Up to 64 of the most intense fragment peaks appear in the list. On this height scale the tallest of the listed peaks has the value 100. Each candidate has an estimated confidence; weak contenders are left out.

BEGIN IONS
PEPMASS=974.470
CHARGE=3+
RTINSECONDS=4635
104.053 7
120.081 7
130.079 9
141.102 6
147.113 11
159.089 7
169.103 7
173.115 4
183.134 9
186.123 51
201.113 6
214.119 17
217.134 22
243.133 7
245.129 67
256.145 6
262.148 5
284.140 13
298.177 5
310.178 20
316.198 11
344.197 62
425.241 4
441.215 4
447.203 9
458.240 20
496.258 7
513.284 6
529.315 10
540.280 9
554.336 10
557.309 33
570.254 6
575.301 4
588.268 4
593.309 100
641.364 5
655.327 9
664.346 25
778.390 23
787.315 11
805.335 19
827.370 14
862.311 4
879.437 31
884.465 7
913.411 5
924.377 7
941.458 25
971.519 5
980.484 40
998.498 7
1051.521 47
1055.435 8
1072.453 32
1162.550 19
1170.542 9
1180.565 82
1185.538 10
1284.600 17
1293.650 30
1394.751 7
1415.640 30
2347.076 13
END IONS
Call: NVPFVPISGWNGDNMIEATTNAPWYK (near certain, 99%)
Modified residues: none
Elemental formula: C134H193N33O39S
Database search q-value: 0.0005
Measured neutral mass: 2920.388 Da
Order taken from the database: N1-V2, P3-F4, P6-M15
Fragment ions: {"y4+": 593.309, "y10+": 1180.565, "int. PF": 245.129, "int. VPF": 344.197, "a2+": 186.123, "y9+": 1051.521, "y8+": 980.484, "b5+": 557.309, "y7+": 879.437, "y11+": 1293.650, "y5+": 664.346, "y6+": 778.390, "int. PF-CO": 217.134, "b4+": 458.240, "y2+": 310.178, "y10-H2O+": 1162.550, "b2+": 214.119, "y21-H2O+": 2347.076, "int. PW": 284.140, "y1+": 147.113, "int. PFVPI": 554.336, "a5+": 529.315, "b5-NH3+": 540.280, "int. PWY": 447.203, "M immonium": 104.053, "y3+": 496.258, "W immonium": 159.089, "int. IE": 243.133, "F immonium": 120.081, "int. PW-CO": 256.145, "int. PFVPIS": 641.364, "int. PIS": 298.177, "y4-H2O+": 575.301, "b4-NH3+": 441.215}

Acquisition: Cleaved with trypsin.